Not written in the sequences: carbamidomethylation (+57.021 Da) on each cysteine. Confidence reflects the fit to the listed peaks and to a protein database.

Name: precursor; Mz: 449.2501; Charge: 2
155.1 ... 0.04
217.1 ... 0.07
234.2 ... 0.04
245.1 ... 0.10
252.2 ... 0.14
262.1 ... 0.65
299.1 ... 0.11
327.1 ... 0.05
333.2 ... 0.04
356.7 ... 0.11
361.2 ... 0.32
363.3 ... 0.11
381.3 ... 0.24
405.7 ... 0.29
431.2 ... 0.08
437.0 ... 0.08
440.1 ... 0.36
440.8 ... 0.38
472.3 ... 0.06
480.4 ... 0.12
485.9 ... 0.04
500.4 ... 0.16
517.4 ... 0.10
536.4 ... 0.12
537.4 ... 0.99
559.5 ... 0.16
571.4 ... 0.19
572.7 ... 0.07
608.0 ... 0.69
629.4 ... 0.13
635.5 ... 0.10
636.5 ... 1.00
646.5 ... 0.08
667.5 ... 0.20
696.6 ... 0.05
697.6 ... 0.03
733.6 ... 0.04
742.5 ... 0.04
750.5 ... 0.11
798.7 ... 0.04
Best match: FNVGVEPK(+8)
P(correct): 99%
Share of listed intensity explained: 61%
Backbone bonds with an ion: 7 of 7
Protein's organism: Staphylococcus aureus
Observed mass: 896.486 Da
Order not shown by the fragments: none
Peaks accounted for: {"155.1": "y1", "252.2": "y2", "381.3": "y3", "480.4": "y4", "537.4": "y5", "636.5": "y6", "750.5": "y7", "262.1": "b2", "361.2": "b3", "517.4": "b5", "646.5": "b6", "363.3": "y3-H2O", "733.6": "y7-NH3", "245.1": "b2-NH3", "500.4": "b5-NH3", "629.4": "b6-NH3", "333.2": "a3", "440.1": "p-H2O²⁺"}

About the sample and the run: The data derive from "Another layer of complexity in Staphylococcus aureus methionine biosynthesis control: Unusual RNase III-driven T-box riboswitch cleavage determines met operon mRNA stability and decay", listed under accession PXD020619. Organism: Staphylococcus aureus subsp. aureus str. Newman. Experimental condition: strain: Newman; material: cells; medium: chemically defined medium without methionine; treatment: methionine addition after methionine deprivation; dose: 10 mM methionine. enzyme=trypsin. Fragment masses are of low resolution, good to about 0.5 m/z.